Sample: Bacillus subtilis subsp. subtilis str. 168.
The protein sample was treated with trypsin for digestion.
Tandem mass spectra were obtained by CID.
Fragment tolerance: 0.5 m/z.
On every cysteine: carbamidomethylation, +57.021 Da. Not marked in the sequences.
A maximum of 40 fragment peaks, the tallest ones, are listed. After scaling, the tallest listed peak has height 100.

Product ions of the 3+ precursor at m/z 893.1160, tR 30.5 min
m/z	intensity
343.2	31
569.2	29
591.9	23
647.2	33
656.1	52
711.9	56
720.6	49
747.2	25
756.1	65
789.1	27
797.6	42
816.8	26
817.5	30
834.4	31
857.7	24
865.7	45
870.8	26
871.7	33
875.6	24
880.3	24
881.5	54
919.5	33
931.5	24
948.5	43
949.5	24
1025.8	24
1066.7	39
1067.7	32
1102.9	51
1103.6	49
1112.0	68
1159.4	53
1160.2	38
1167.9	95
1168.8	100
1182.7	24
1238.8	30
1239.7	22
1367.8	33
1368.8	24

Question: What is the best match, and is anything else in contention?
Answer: QSLRYGENPHQEATFYQTALPVK [0.99]

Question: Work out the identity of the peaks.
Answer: y3 = 343.2; y8 = 919.5; y9 = 1066.7; y11 = 1238.8; y12 = 1367.8; y14(2+) = 816.8; y15(2+) = 865.7; b7 = 834.4; b8 = 948.5; b10 = 1182.7; b10(2+) = 591.9; b11(2+) = 656.1; b12(2+) = 720.6; b13(2+) = 756.1; b15(2+) = 880.3; b17(2+) = 1025.8; b19(2+) = 1112.0; b8-NH3 = 931.5; b14-H2O(2+) = 797.6; b20(2+) or y10 = 1167.9; b8 iso1 = 949.5; y9 iso1 = 1067.7; y11 iso1 = 1239.7; y12 iso1 = 1368.8

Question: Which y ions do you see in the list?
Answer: y3, y8, y9, y11, y12, y14 and y15.